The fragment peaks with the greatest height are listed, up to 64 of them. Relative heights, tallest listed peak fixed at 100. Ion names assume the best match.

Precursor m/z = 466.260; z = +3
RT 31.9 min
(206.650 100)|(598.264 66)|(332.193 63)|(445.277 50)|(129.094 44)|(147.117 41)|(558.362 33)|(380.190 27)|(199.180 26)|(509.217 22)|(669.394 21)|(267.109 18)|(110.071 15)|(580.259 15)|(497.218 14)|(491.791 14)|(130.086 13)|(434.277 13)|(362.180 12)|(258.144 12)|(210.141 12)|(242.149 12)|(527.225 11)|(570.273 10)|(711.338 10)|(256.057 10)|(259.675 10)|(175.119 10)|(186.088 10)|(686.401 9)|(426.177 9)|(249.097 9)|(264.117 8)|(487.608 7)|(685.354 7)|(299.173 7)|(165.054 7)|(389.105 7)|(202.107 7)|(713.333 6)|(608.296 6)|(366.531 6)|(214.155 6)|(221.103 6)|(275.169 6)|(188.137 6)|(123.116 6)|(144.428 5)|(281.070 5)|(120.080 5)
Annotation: y2 = 275.17 | y3 = 332.19 | y4 = 445.28 | y5 = 558.36 | b2 = 267.11 | b3 = 380.19 | b4 = 527.23 | b4^2 = 264.12 | b5 = 598.26 | b6 = 711.34 | y1-17 = 130.09 | y2-17 = 258.14 | y6-17 = 669.39 | b2-18 = 249.10 | b3-18 = 362.18 | b4-18 = 509.22 | b5-18 = 580.26 | a5 = 570.27 | internal GQ = 186.09 | internal LQ-28 = 214.16 | internal LQ = 242.15 | internal IGQ = 299.17 | H immonium = 110.07
Proposed peptide: EHLM[Oxidation]ALQIIGQK (high)
PTMs: oxidation on M4; Elemental formula: C61H105N17O18S; Calculated monoisotopic mass: 1395.7544 Da; Matched intensity: 53%; Cleavages seen: 9 of 11; Protein: Translation initiation factor 2 subunit gamma (eif2g, Q8U082); Location: 128-139; Precursor neutral mass: 1395.758 Da; Stretches of unproven order: E1-H2, Q11-K12

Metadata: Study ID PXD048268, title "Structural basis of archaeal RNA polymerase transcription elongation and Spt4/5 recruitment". Source species: Pyrococcus furiosus. Experimental condition: material: His-tag affinity eluate from cell lysate; genotype: His-tagged rpoD (RNA polymerase subunit D); treatment: pulldown bait: His-tagged RNA polymerase; time: 12 hours growth; medium: half-strength SME with yeast extract, peptone, pyruvate; setting: 95 °C, anaerobic. Proteolysis: trypsin. Instrument: Q Exactive HF.